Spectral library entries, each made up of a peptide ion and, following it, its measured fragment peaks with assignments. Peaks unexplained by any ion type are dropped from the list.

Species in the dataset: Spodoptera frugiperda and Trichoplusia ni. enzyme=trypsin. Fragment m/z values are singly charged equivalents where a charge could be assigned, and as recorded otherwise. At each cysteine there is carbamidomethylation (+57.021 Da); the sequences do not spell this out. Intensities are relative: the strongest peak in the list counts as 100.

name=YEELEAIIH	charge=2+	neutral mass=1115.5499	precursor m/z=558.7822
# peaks
110.072 [21.9] = immonium H
136.076 [100.0] = immonium Y
156.077 [52.1] = y1+
201.087 [7.8] = int. EA
215.139 [4.8] = int. EL-CO
225.123 [3.8] = int. EL-H2O
243.134 [8.7] = int. EL
251.150 [4.1] = y2-H2O+
259.093 [4.8] = int. EE
265.118 [50.0] = a2+
269.162 [29.0] = y2+
293.113 [20.8] = b2+
314.171 [13.5] = int. LEA
354.165 [7.3] = int. EEL-H2O
372.176 [5.7] = int. EEL
382.244 [4.1] = y3+
422.156 [4.3] = b3+
427.254 [4.6] = int. LEAI
443.214 [9.0] = int. ELEA
453.282 [5.1] = y4+
564.312 [2.2] = y5-H2O+
582.321 [3.7] = y5+
695.409 [2.5] = y6+
824.449 [2.4] = y7+
Probability: 99%

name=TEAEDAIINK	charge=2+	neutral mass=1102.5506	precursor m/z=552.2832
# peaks
129.103 [12.1] = y1-H2O+
130.086 [2.6] = y1-NH3+
147.113 [8.0] = y1+
159.077 [4.6] = int. DA-CO
173.093 [5.5] = int. EA-CO
183.077 [2.8] = int. EA-H2O
187.072 [4.4] = int. DA
201.087 [8.7] = int. EA
203.103 [100.0] = a2+
213.086 [3.9] = b2-H2O+
228.134 [2.3] = int. IN
231.098 [67.7] = b2+
243.145 [2.3] = y2-H2O+
244.129 [6.7] = y2-NH3+
245.076 [1.1] = int. ED
261.156 [38.4] = y2+
284.126 [4.1] = b3-H2O+
298.104 [2.4] = int. AED-H2O
300.155 [10.2] = int. DAI
302.135 [12.6] = b3+
316.114 [18.7] = int. AED
357.214 [3.8] = y3-NH3+
374.240 [40.8] = y3+
387.152 [27.6] = int. AEDA
413.241 [3.0] = int. DAII
429.198 [8.3] = int. EDAI
487.326 [11.2] = y4+
528.193 [2.1] = b5-H2O+
558.362 [14.3] = y5+
599.232 [3.2] = b6-H2O+
617.243 [2.1] = b6+
673.389 [23.7] = y6+
784.419 [5.1] = y7-H2O+
802.433 [23.8] = y7+
855.456 [2.2] = y8-H2O+
856.444 [2.7] = y8-NH3+
873.469 [78.4] = y8+
984.494 [1.8] = y9-H2O+
1002.507 [6.3] = y9+
Probability: 99%

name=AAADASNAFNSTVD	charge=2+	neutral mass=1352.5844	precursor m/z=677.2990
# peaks
120.081 [26.6] = immonium F
134.045 [16.2] = y1+
143.082 [100.0] = b2+
233.114 [57.8] = y2+
258.110 [21.5] = int. AAD
273.121 [23.3] = int. ASN
329.147 [84.7] = b4+
400.183 [30.2] = b5+
655.275 [28.4] = b8-NH3+
672.294 [76.9] = b8+
819.362 [37.6] = b9+
933.405 [20.3] = b10+
Probability: 99%

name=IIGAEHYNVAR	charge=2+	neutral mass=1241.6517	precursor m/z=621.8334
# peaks
175.119 [2.8] = y1+
199.180 [21.4] = a2+
227.176 [3.6] = b2+
284.197 [4.1] = b3+
459.267 [3.0] = y4+
480.240 [2.6] = y8++
759.391 [9.9] = y6+
888.430 [13.9] = y7+
959.464 [2.3] = y8+
1016.493 [100.0] = y9+
1129.577 [22.6] = y10+
1242.655 [47.8] = p+
Probability: 99%